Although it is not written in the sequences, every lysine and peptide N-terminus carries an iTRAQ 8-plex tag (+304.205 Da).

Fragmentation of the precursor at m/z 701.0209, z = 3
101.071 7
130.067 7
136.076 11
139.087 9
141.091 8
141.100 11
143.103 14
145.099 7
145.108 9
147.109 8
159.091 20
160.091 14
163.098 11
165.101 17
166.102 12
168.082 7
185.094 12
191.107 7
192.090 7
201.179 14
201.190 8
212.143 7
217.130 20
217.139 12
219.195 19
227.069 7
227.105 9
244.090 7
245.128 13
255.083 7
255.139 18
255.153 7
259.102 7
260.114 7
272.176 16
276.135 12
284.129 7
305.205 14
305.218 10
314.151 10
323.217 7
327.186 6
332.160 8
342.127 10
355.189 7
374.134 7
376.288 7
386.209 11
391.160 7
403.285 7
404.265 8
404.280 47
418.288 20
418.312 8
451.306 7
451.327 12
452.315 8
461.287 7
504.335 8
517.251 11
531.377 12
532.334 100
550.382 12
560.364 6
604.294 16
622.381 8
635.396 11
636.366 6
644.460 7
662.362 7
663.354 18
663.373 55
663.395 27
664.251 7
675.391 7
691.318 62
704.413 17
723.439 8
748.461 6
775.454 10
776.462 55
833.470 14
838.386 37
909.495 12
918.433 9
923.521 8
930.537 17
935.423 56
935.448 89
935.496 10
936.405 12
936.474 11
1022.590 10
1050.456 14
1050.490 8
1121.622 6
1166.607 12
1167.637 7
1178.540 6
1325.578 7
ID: VQMIFQDPFSSMNPR
Estimated confidence: high, 99%
Chemical formula: C86[13C]7H145N24[15N]O26S2
Calculated mass: 2100.0439 Da
Error: -1.5 ppm
Source protein: Peptide ABC transporter ATPase (TEU_03205, A0A097QSH3)
Protein positions: 100-114
Protein's organism: Thermococcus eurythermalis
Precursor neutral mass: 2100.041 Da
Residues whose order the peaks leave open: P14-R15
Annotated peaks: 101.071 [Q immonium]; 185.094 [y3-NH3²⁺]; 255.139 [y2-NH3]; 272.176 [y2]; 314.151 [internal PFS-H2O]; 332.160 [internal PFS]; 376.288 [a1]; 386.209 [y3]; 391.160 [internal FQD]; 404.280 [b1]; 504.335 [a2]; 517.251 [y4]; 532.334 [b2]; 604.294 [y5]; 635.396 [a3]; 663.373 [b3]; 691.318 [y6]; 748.461 [a4]; 776.462 [b4]; 838.386 [y7]; 923.521 [b5]; 935.448 [y8]; 1050.456 [y9]; 1166.607 [b7]; 1178.540 [y10]; 1325.578 [y11]

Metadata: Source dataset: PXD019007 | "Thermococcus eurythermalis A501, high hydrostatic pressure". The sample was prepared from Thermococcus eurythermalis. Experimental condition: strain: A501; material: cells; medium: Thermococcales rich medium; genome: CP008887-CP008888. Peptides were generated by digestion with trypsin. Instrument: TripleTOF 5600.